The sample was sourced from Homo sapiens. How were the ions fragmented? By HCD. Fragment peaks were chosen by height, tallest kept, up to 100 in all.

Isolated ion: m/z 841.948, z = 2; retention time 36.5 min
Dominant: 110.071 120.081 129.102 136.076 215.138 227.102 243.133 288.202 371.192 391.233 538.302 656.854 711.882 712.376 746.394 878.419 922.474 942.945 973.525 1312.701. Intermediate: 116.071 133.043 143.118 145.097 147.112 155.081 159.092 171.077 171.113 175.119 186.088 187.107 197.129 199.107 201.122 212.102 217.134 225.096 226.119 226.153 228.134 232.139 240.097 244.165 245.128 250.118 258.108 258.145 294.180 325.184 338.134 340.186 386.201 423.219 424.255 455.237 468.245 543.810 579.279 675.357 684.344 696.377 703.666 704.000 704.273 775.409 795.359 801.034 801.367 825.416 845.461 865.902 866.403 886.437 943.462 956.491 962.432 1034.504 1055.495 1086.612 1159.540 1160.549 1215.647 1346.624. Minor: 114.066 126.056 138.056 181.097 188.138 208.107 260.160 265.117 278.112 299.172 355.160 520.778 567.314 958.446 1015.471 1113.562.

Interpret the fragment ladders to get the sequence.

With m/z 841.948 and charge 2+, the precursor has a neutral mass of 1681.881 Da.

y ions in order from the C-terminus, measured from water plus a proton (19.018):
y1 147.112: +128.094 = K
y2 294.180: +147.068 = F
y3 391.233: +97.053 = P
y4 538.302: +147.069 = F
y5 675.357: +137.055 = H
y6 746.394: +71.037 = A
y7 845.461: +99.067 = V
y8 973.525: +128.064 = Q
y9 1086.612: +113.087 = L/I
y10 1215.647: +129.035 = E
y11 1312.701: +97.054 = P
Last y ion to MH+: 370.19 = an unresolved gap

Here is the b series, read from the N-terminus and starting from a proton (1.007):
b2 243.133: +242.126 = maybe E + L/I, or K + N; order not shown
b3 371.192: +128.059 = Q
b4 468.245: +97.053 = P

Together the steps give [242.126]QPELQVAHFPFK, with each open stretch written as its mass. Read L as L or I.

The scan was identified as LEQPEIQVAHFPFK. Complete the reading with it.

242.126: LE, 242.127 by calculation
Total: 1681.883 Da calculated, 1681.881 Da from the precursor.

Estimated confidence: high
Fragment matches: 147.112 y1, 294.180 y2, 391.233 y3, 538.302 y4, 675.357 y5, 746.394 y6, 845.461 y7, 973.525 y8, 1086.612 y9, 543.810 y9 2+, 1215.647 y10, 1312.701 y11, 656.854 y11 2+, 243.133 b2, 371.192 b3, 468.245 b4, 129.102 y1-H2O, 956.491 y8-NH3, 711.882 y12-H2O 2+, 712.376 y12-NH3 2+, 579.279 b5-H2O, 215.138 a2, 143.118 VA-CO internal, 171.113 VA internal, 199.107 PE-CO internal, 217.134 FP-CO internal, 226.119 QP internal, 227.102 PE internal, 228.134 QV internal, 240.097 EQ-H2O internal, 245.128 FP internal, 258.108 EQ internal, 299.172 QVA internal, 340.186 PEI internal, 355.160 EQP internal, 455.237 VAHF internal, 567.314 PEIQV internal, 110.071 immonium H, 120.081 immonium F